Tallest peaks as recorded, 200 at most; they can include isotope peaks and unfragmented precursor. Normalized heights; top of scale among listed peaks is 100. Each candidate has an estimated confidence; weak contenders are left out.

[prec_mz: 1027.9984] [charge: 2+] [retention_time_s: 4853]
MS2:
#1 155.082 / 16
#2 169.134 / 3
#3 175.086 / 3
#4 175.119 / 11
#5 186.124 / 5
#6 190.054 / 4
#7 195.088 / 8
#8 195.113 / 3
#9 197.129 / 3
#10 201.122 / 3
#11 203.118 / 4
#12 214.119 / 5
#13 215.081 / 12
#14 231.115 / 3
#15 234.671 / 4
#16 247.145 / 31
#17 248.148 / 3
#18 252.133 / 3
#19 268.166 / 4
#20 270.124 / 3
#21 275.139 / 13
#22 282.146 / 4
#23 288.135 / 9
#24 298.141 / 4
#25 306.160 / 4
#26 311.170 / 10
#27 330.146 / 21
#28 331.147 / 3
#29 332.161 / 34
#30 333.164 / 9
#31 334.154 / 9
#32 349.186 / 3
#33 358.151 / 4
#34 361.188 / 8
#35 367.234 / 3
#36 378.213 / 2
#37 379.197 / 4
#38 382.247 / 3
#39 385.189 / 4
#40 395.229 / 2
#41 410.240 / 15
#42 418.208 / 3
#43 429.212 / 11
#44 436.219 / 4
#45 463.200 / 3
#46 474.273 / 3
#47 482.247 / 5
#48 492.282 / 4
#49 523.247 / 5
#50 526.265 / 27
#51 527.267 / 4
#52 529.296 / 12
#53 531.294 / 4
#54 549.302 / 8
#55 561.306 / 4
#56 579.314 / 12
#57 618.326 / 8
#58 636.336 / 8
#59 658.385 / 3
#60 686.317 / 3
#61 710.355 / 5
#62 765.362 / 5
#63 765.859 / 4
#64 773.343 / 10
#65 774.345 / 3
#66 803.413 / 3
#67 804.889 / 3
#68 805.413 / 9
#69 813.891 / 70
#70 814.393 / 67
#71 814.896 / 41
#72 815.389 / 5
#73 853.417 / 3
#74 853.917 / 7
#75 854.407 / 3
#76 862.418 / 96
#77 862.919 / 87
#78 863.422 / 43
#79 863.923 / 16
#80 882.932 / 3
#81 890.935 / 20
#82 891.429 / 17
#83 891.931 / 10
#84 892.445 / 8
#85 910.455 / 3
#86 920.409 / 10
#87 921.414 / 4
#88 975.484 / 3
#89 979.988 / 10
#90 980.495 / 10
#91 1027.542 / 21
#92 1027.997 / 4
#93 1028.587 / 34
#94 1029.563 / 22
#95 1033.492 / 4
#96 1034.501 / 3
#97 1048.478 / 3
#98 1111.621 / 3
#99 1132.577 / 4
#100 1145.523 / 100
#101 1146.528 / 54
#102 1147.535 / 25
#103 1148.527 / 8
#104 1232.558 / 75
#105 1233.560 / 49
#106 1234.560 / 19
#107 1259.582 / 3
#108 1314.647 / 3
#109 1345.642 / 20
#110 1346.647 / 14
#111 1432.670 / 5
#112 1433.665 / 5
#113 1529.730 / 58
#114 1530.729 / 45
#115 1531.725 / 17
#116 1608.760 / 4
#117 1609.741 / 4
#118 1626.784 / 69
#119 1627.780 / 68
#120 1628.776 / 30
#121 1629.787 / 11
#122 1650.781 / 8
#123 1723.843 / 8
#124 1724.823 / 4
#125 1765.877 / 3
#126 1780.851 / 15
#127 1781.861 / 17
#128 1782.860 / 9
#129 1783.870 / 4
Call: (+26)-TFGPPPSLSPGAFSYSSSSR
Confidence in the match: fair
Peaks accounted for:
155.082  internal GP
175.119  y1
195.113  internal PP
201.122  internal SL
247.145  a2
248.148  a2 isotope
252.133  internal GPP
275.139  b2
282.146  internal PPS
332.161  b3
333.164  b3 isotope
349.186  y3
379.197  internal PPPS
395.229  internal PPSL
418.208  y4-H2O
429.212  b4
436.219  y4
492.282  internal PPPSL
523.247  y5
526.265  b5
527.267  b5 isotope
579.314  internal PPPSLS
686.317  y6
710.355  b7
765.362  y15 2+
765.859  y15 2+ isotope
773.343  y7
774.345  y7 isotope
804.889  y16-H2O 2+
805.413  b8-H2O
813.891  y16 2+
814.393  y16 2+ isotope
814.896  y16 2+ 2nd isotope
853.417  y17-H2O 2+
853.917  y17-NH3 2+
862.418  y17 2+
862.919  y17 2+ isotope
863.422  y17 2+ 2nd isotope
863.923  y17 2+ 3rd isotope
890.935  y18 2+
892.445  b9-H2O
910.455  b9
920.409  y8
921.414  y8 isotope
1027.997  precursor 2+
1048.478  y10
1145.523  y11
1146.528  y11 isotope
1147.535  y11 2nd isotope
1232.558  y12
1233.560  y12 isotope
1234.560  y12 2nd isotope
1345.642  y13
1346.647  y13 isotope
1432.670  y14
1433.665  y14 isotope
1529.730  y15
1530.729  y15 isotope
1531.725  y15 2nd isotope
1608.760  y16-H2O
1609.741  y16-NH3
1626.784  y16
1627.780  y16 isotope
1628.776  y16 2nd isotope
1629.787  y16 3rd isotope
1723.843  y17
1780.851  y18
1781.861  y18 isotope
1782.860  y18 2nd isotope
1783.870  y18 3rd isotope

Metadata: The study's record names Homo sapiens and Mus musculus. Digest: trypsin. Spectra were acquired by HCD fragmentation; the instrument was Q Exactive.